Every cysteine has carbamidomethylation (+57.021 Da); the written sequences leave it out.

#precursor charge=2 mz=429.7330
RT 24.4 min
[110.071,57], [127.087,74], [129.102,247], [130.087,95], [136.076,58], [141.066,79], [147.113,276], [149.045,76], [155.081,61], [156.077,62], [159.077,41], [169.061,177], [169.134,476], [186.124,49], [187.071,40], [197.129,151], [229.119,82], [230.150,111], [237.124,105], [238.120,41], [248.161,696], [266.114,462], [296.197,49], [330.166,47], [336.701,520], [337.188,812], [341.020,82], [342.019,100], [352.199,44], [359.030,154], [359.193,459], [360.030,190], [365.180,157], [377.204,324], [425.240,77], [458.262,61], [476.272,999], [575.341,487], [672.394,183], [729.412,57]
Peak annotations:
476.272,y4+
248.161,y2+
336.701,y6++
575.341,y5+
169.134,int(PV-CO)
266.114,b3-H2O+
359.193,y3-H2O+
377.204,y3+
147.113,y1+
129.102,y1-H2O+
672.394,y6+
169.061,b2-H2O+
365.180,b4-H2O+
197.129,int(PV)
230.150,y2-H2O+
130.087,y1-NH3+
229.119,int(VE)
425.240,int(PVVE)
127.087,int(GP-CO)
458.262,y4-H2O+
155.081,int(GP)
729.412,y7+
296.197,int(PVV)
330.166,int(VET)
159.077,a2+
187.071,b2+
Rank 1: EGPVVETK
P(correct): 0.99
Calculated monoisotopic mass: 857.4494 Da | Precursor error: +2.3 ppm | Bonds covered: 7 of 7 | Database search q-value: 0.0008 | From protein: Uncharacterized protein ces2b (ces2b, A0A8M9PZ17) | Species: Danio rerio | Order taken from the database: none

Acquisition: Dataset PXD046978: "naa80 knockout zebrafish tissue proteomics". Sample species: Danio rerio. Tissue lysis in NP-40 buffer, reduction/alkylation, protein aggregation capture on magnetic beads, trypsin/LysC digestion, C18 desalting; nanoLC 50 cm C18, 195 min gradient, Orbitrap Exploris 480 DDA Top15 HCD. Experimental condition: material: gut; genotype: wild type. Proteins were cut into peptides with trypsin. Mass spectrometer Orbitrap Exploris 480, fragmentation HCD.